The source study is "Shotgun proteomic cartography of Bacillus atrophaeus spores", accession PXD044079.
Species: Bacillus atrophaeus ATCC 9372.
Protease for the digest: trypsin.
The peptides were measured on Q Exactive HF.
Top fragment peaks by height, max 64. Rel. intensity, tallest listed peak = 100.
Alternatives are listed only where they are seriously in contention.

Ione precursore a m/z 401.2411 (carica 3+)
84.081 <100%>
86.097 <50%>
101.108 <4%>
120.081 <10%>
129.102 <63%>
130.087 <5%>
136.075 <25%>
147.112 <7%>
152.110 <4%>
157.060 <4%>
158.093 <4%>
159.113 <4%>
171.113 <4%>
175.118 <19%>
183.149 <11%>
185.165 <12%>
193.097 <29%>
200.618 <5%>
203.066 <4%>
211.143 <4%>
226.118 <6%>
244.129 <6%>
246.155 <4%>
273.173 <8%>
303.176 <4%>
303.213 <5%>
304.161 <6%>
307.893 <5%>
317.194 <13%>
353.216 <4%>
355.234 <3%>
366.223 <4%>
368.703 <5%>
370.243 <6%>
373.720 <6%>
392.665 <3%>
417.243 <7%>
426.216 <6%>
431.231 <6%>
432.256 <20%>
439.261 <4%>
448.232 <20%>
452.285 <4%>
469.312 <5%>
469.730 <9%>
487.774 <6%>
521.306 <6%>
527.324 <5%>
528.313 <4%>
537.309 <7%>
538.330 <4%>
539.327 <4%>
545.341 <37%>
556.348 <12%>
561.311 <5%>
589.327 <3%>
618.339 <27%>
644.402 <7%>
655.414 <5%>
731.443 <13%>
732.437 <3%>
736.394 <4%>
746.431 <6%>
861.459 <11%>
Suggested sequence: KVIDKGLMAAR (99%)
Modified residues: none | Formula: C52H96N16O14S | Calculated monoisotopic mass: 1200.7013 Da | Intensity explained: 41% | Backbone bonds with an ion: 10 of 10 | From protein: DNA gyrase subunit B (gyrB, A0ABN3ZGD7) | Protein's organism: Bacillus atrophaeus | Neutral mass: 1200.701 Da | Order taken from the database: none
Ion assignments:
* 175.118 = y1
* 246.155 = y2
* 317.194 = y3
* 448.232 = y4
* 561.311 = y5
* 618.339 = y6
* 746.431 = y7
* 373.720 = y7++
* 861.459 = y8
* 431.231 = y8++
* 487.774 = y9++
* 537.309 = y10++
* 158.093 = y1-NH3
* 211.143 = b2-NH3
* 101.108 = a1
* 84.081 = K-NH3 immonium
* 86.097 = L/I immonium
Probable co-eluting peptide: KQLVSVIERK/3 at m/z 400.59, with y1 147.112, y2 303.213, b3 370.243, y3 432.256, b4 469.312, y4 545.341, b5 556.348, b6 655.414, y6 731.443